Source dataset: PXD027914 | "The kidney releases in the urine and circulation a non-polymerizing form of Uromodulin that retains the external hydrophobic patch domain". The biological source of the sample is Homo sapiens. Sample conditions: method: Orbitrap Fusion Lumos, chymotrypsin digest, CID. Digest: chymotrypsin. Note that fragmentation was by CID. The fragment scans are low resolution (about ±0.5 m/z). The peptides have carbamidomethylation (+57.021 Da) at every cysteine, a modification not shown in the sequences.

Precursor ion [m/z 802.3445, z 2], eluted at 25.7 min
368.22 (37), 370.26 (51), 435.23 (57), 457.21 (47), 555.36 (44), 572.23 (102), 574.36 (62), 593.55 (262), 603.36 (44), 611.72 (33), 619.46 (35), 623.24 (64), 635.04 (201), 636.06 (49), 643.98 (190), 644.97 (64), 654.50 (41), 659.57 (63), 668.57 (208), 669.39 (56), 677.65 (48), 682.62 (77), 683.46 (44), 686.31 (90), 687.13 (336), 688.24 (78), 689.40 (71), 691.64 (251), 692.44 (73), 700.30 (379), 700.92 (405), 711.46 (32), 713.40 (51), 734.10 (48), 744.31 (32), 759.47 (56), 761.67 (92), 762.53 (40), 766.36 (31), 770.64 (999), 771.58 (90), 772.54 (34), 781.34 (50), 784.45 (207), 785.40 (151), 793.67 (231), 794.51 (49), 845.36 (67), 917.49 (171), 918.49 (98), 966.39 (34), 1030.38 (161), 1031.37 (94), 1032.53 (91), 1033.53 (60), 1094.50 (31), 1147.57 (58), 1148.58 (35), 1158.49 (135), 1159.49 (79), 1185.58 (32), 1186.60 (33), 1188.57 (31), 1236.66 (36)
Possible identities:
1) HGM(ox)DDDGTGQKQIW (very strong, 99%)
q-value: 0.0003
Protein: Gelsolin (GSN, P06396)
Residues: 437-450
Peak labels: 574.36 y4 | 759.47 y6 | 917.49 y8 | 1032.53 y9 | 1147.57 y10 | 457.21 b4 | 572.23 b5 | 687.13 b6 | 744.31 b7 | 845.36 b8 | 1030.38 b10 | 1158.49 b11 | 643.98 b12^2 | 700.30 b13^2 | 793.67 parent-H2O^2 | 688.24 b6 M+1 | 918.49 y8 M+1 | 1031.37 b10 M+1 | 1033.53 y9 M+1 | 1148.58 y10 M+1 | 1159.49 b11 M+1